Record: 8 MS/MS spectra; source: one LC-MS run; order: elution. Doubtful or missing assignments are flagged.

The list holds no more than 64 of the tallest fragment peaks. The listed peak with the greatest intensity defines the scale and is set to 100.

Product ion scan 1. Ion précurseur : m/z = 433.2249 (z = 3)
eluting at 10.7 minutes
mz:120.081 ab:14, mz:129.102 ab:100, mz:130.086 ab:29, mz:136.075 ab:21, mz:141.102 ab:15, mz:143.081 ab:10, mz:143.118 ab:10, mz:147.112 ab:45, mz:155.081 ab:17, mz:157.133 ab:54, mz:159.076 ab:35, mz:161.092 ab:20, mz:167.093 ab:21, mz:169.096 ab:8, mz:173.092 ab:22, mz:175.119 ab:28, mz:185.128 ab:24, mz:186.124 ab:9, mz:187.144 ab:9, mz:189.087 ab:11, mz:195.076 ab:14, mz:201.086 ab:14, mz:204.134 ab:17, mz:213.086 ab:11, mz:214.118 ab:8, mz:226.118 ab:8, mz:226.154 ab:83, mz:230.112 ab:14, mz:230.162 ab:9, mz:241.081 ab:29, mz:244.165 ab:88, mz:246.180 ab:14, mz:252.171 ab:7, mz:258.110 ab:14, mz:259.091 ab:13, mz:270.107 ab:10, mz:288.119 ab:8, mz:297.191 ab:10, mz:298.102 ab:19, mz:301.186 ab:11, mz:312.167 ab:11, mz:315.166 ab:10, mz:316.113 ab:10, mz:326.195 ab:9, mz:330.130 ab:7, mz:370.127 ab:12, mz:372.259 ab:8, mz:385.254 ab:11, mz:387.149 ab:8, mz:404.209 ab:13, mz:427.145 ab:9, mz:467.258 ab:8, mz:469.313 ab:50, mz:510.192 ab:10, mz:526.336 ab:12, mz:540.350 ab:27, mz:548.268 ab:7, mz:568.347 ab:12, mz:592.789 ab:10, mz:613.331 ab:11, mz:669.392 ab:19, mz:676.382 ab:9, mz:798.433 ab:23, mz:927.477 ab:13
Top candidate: LAE[+57.0215]EEEAPKPK
How sure: more likely than not, 65%
Next best: [+57.0215]-LAEEEEAPKPK, less likely, 5%; LAEE[+57.0215]EEAPKPK, less likely, 5%; other, less likely, 25%
Neutral mass: 1296.653 Da
Fragment matches, taking the likeliest candidate: 129.10: y1-H2O | 130.09: y1-NH3 | 147.11: y1 | 157.13: a2 | 185.13: b2 | 226.15: y2-H2O | 244.17: y2 | 297.19: APK internal | 326.20: y6-H2O++ | 330.13: EEA internal | 372.26: y3 | 387.15: AE[+57.0215]E internal | 469.31: y4 | 540.35: y5 | 548.27: y9-H2O++ | 592.79: y10++ | 669.39: y6 | 798.43: y7 | 927.48: y8

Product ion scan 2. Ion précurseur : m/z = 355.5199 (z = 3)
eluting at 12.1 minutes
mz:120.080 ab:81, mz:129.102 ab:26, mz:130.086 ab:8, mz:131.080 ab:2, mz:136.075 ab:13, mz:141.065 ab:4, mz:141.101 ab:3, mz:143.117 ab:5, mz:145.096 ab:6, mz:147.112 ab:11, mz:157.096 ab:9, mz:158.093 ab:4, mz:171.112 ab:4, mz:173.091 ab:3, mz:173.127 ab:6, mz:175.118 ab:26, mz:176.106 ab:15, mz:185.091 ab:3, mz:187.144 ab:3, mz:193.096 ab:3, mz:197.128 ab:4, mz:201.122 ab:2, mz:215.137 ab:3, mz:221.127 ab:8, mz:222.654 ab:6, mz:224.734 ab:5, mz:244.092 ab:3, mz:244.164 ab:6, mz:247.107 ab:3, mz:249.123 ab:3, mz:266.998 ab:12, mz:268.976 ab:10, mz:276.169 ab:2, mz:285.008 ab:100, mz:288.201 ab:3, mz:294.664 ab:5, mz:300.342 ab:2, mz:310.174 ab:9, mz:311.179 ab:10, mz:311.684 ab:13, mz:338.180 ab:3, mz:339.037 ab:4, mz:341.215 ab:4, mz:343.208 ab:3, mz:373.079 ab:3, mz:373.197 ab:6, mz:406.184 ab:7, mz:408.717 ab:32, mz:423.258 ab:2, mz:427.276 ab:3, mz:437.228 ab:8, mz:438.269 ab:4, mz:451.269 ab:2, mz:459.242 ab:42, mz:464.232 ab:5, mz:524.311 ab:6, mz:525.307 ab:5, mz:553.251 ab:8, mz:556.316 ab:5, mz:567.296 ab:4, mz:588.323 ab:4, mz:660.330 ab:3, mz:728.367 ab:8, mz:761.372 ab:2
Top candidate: FTAD[+57.0215]ELRR
How sure: more likely than not, 70%
Next best: other, less likely, 30%
Neutral mass: 1063.538 Da
Fragment matches: 120.08: imm F | 158.09: y1-NH3 | 175.12: y1 | 221.13: a2 | 222.65: y3++ | 249.12: b2 | 373.20: y5++ | 408.72: y6++ | 427.28: y3-NH3 | 459.24: y7++ | 556.32: y4-NH3 | 728.37: y5-NH3

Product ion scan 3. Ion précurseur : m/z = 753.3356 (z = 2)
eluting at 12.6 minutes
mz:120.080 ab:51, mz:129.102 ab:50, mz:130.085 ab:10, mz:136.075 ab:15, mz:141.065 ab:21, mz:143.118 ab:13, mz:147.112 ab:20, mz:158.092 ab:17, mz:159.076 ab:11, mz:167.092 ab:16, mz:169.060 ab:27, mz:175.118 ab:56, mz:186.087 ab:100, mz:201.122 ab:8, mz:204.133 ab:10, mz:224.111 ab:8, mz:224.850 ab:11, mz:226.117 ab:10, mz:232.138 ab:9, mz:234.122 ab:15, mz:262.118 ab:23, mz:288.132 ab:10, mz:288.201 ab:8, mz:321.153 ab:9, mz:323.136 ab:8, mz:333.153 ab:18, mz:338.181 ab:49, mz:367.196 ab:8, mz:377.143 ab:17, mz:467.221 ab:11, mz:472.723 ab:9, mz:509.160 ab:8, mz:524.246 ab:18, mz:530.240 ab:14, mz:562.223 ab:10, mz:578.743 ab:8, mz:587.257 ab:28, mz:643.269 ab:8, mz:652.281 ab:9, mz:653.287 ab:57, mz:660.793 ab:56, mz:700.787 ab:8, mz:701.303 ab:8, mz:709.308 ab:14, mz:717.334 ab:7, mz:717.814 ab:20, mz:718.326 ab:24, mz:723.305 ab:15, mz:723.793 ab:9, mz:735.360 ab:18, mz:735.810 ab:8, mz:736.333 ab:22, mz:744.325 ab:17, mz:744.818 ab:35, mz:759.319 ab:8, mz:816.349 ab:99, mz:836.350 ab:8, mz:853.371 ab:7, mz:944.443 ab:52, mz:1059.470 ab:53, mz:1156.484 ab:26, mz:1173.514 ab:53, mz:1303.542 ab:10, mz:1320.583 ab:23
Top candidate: ANFNDKYEE[+57.0215]YR
How sure: about even, 50%
Next best: ANFNDKYE[+57.0215]EYR, less likely, 25%; other, less likely, 25%
Neutral mass: 1504.657 Da
Fragment matches, taking the likeliest candidate: 120.08: imm F | 136.08: imm Y | 158.09: a2 | 169.06: b2-NH3 | 175.12: y1 | 186.09: b2 | 234.12: NF-CO internal | 262.12: NF internal | 321.15: y2-NH3 | 333.15: b3 | 338.18: y2 | 377.14: FND internal | 472.72: y6++ | 524.25: y3 | 530.24: y7++ | 562.22: b5 | 578.74: y8-NH3++ | 587.26: y8++ | 652.28: y9-NH3++ | 653.29: y4 | 660.79: y9++ | 709.31: y10-NH3++ | 717.81: y10++ | 744.33: precursor-H2O++ | 744.82: precursor-NH3++ | 816.35: y5 | 836.35: b7-NH3 | 944.44: y6 | 1059.47: y7 | 1156.48: y8-NH3 | 1173.51: y8 | 1303.54: y9-NH3 | 1320.58: y9

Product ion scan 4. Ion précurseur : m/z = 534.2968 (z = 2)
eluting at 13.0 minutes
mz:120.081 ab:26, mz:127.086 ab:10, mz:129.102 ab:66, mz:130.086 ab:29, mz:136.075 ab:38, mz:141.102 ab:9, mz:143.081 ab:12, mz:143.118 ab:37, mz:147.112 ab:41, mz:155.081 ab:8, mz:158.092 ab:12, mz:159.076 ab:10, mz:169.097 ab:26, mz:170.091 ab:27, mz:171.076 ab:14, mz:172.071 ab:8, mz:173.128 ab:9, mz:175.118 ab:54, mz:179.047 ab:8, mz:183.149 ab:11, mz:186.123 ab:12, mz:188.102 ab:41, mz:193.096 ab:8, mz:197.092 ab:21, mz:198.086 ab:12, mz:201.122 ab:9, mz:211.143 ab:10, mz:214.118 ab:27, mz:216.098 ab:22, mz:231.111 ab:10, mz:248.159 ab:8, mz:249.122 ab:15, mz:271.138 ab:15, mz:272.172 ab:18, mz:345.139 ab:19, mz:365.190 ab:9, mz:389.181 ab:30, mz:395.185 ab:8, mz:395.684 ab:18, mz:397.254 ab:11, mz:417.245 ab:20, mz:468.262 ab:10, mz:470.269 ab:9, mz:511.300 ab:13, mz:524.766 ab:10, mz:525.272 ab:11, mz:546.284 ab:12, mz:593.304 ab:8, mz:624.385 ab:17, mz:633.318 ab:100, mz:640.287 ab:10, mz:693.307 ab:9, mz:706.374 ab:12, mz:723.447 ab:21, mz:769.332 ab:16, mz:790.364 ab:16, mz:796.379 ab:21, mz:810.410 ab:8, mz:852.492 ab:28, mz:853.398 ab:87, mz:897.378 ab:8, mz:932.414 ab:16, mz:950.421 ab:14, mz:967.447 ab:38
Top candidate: [+57.0215]-SAEVINHLK
How sure: more likely than not, 70%
Next best: other, less likely, 30%
Neutral mass: 1066.579 Da
Fragment matches: 129.10: y1-H2O | 130.09: y1-NH3 | 147.11: y1 | 188.10: a2 | 198.09: b2-H2O | 216.10: b2 | 345.14: b3 | 397.25: y3 | 511.30: y4 | 624.39: y5 | 723.45: y6 | 852.49: y7

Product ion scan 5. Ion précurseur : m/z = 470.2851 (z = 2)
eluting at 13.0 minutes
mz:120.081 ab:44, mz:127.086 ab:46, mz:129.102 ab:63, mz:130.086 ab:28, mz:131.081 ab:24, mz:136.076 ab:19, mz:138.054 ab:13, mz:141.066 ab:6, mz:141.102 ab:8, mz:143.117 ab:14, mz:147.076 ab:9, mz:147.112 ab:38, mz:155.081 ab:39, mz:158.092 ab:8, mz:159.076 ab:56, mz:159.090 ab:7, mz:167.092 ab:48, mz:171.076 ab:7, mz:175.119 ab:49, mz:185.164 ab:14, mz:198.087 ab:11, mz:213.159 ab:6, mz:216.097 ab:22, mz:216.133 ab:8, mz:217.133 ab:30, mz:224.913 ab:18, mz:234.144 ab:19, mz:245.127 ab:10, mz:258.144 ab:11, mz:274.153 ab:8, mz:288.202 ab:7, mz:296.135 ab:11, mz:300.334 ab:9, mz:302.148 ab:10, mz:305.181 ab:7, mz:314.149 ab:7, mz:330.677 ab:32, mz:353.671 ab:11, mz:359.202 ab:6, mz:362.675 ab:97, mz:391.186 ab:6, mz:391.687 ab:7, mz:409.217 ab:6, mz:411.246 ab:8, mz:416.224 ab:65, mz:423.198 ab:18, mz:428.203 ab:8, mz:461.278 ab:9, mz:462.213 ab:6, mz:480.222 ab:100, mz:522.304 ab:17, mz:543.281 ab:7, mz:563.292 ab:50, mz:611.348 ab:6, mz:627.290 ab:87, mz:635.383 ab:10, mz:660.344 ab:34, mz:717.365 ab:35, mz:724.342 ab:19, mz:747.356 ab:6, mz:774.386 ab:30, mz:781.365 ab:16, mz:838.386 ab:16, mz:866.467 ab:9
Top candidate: H[+57.0215]TIIIASK
How sure: less likely, 30%
Next best: [+57.0215]-HTIIIASK, less likely, 5%; other, more likely than not, 65%
Neutral mass: 938.556 Da
Fragment matches, taking the likeliest candidate: 129.10: y1-H2O | 130.09: y1-NH3 | 147.11: y1 | 167.09: a1 | 216.13: y2-H2O | 234.14: y2 | 296.14: b2 | 305.18: y3 | 409.22: b3 | 461.28: precursor-H2O++ | 522.30: b4 | 635.38: b5

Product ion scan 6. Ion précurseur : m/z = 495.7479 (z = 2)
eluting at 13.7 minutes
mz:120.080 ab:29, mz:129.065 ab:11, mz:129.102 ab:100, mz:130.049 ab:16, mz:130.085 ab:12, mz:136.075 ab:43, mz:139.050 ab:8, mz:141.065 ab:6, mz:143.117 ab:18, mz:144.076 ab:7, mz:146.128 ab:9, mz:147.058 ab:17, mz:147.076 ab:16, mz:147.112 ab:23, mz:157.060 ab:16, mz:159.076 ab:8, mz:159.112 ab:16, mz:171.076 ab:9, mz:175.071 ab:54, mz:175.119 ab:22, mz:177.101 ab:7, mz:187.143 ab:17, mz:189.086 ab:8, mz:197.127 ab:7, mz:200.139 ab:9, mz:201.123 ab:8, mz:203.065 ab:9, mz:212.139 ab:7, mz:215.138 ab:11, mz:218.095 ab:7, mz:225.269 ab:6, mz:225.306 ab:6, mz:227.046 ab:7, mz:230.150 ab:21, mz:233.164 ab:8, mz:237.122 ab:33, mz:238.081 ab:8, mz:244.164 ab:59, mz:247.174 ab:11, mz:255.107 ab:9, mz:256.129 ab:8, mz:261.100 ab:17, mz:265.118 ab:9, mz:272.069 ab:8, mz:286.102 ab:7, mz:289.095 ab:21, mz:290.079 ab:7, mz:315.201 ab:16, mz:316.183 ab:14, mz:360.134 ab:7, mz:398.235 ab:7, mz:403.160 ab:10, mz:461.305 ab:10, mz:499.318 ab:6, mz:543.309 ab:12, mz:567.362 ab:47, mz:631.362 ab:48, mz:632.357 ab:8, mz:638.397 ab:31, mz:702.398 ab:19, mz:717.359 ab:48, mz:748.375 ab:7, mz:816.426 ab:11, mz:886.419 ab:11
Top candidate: not identified
Neutral mass: 989.481 Da

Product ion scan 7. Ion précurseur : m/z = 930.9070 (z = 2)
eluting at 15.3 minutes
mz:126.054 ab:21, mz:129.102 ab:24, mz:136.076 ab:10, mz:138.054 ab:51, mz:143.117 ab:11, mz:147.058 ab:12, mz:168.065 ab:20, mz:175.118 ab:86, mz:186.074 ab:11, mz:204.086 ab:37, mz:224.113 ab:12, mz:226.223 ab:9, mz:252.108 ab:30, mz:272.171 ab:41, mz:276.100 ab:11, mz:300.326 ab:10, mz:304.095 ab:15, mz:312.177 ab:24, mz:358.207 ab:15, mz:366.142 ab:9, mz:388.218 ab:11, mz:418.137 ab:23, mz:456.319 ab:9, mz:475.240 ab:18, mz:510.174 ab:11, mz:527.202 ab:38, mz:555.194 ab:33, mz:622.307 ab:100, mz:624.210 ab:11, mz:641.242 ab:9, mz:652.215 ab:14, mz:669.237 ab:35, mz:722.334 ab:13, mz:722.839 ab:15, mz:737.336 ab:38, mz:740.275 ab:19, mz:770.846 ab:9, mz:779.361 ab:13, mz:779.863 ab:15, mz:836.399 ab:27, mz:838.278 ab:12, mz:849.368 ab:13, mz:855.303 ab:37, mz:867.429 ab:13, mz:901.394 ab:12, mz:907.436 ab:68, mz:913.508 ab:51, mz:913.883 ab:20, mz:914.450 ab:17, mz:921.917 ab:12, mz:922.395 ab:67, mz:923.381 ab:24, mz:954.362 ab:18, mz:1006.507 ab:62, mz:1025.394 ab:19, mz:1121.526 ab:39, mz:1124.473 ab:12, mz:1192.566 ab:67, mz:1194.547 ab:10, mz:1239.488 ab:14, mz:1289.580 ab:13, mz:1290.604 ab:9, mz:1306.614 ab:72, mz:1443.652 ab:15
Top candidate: C[+57.0215]E[+14.0157]NHNADVAVDFYHR
How sure: highly likely, 90%
Theoretical neutral mass: 1859.8009 Da; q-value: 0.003; Neutral mass: 1859.799 Da; Residues the ladder does not order: C1-E2
Fragment matches: 136.08: imm Y | 175.12: y1 | 224.11: NH-CO internal | 252.11: NH internal | 276.10: a2 | 304.10: b2 | 312.18: y2 | 418.14: b3 | 475.24: y3 | 527.20: a4 | 555.19: b4 | 622.31: y4 | 641.24: a5 | 652.22: b5-NH3 | 669.24: b5 | 722.33: y12++ | 722.84: y12++ isotope | 737.34: y5 | 740.28: b6 | 770.85: y13-NH3++ | 779.36: y13++ | 779.86: y13++ isotope | 836.40: y6 | 838.28: b7-NH3 | 855.30: b7 | 907.44: y7 | 922.40: precursor-NH3++ | 954.36: b8 | 1006.51: y8 | 1025.39: b9 | 1121.53: y9 | 1124.47: b10 | 1192.57: y10 | 1239.49: b11 | 1289.58: y11-NH3 | 1306.61: y11 | 1443.65: y12

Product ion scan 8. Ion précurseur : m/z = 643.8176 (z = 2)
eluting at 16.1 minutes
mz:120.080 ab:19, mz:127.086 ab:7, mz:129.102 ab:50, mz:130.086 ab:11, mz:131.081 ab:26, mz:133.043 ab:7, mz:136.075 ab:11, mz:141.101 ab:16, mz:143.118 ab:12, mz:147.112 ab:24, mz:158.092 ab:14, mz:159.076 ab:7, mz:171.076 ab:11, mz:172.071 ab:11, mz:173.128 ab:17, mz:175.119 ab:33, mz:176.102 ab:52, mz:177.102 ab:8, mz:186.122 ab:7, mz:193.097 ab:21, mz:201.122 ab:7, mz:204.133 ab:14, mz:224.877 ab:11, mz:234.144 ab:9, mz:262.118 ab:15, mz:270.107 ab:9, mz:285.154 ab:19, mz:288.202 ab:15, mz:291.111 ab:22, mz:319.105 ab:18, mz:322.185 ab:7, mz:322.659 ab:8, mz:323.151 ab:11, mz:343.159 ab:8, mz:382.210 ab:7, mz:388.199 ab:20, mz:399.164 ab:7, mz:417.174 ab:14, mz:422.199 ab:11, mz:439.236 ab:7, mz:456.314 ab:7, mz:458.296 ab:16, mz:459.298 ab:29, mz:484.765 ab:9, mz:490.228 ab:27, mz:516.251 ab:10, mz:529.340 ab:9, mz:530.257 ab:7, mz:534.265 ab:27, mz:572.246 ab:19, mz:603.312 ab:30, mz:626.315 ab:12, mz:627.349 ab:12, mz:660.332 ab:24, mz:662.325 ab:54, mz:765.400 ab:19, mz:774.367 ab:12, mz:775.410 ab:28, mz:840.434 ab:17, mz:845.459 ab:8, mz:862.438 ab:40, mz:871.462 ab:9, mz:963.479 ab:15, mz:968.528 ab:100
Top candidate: [+57.0215]-TC[+57.0215]PWLRPDGK
How sure: highly likely, 85%
Next best: other, less likely, 15%
Theoretical neutral mass: 1285.6237 Da; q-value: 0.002; Neutral mass: 1285.621 Da; Residues the ladder does not order: P3-D8
Fragment matches: 129.10: y1-H2O | 130.09: y1-NH3 | 131.08: a1 | 133.04: imm C(cam) | 147.11: y1 | 159.08: b1 | 186.12: y2-H2O | 204.13: y2 | 270.11: PDG internal | 291.11: a2 | 319.11: b2 | 484.77: y8++ | 765.40: PWLRPD internal | 968.53: y8

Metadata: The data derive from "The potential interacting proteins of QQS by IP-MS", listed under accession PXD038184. Source organism: Arabidopsis thaliana. The sample: material: anthers; time: flower stage 12-15; extract: immunoprecipitate. Digest: trypsin. Note that the data were acquired on LTQ with HCD fragmentation.